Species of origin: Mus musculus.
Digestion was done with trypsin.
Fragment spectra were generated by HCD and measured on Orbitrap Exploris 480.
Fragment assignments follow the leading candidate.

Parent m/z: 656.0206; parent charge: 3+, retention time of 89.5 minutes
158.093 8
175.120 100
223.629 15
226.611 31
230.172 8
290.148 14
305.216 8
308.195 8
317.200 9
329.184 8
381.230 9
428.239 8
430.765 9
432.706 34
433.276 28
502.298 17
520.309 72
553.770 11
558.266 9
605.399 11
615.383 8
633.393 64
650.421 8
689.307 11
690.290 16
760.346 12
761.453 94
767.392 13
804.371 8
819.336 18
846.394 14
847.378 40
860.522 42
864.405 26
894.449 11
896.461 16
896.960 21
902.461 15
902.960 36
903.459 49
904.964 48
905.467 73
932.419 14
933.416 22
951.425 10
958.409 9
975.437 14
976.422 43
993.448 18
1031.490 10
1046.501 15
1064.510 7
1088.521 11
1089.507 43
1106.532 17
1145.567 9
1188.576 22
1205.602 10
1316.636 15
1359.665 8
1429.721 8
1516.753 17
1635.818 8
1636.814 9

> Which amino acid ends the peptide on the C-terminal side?
Residue: arginine (R).

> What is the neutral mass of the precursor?
Subtract 1.00728 from the m/z and multiply the result by 3: 1965.040 Da.

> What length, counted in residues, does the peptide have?
14 residues in total.

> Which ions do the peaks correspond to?
y1 175.120, y2 290.148, y3(2+) 223.629, y7 864.405, y7(2+) 432.706, y8 993.448, y9 1106.532, y9(2+) 553.770, y10 1205.602, y13(2+) 767.392, b1 433.276, b2 520.309, b3 633.393, b4 761.453, b5 860.522, y1-17 158.093, y3-18 428.239, y4-17 558.266, y5-17 689.307, y6-17 760.346, y7-18 846.394, y7-17 847.378, y8-18 975.437, y8-17 976.422, y9-18 1088.521, y9-17 1089.507, y10-17 1188.576, y11-17 1316.636, y12-17 1429.721, y13-17 1516.753, b2-18 502.298, b3-18 615.383, a3 605.399, SLQ internal 329.184, whole tag 305.216

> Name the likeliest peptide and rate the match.
[+304.2071]-QSLQVIESAMERDR, 99%

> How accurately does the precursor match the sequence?
Calculated m/z: 656.0164; error: +6.4 ppm.

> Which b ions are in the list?
b1, b2, b3, b4 and b5.

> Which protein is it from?
ATP-dependent Clp protease proteolytic subunit, mitochondrial (Clpp, O88696), residues 211 to 224.

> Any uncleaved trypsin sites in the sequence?
1 missed, following R12.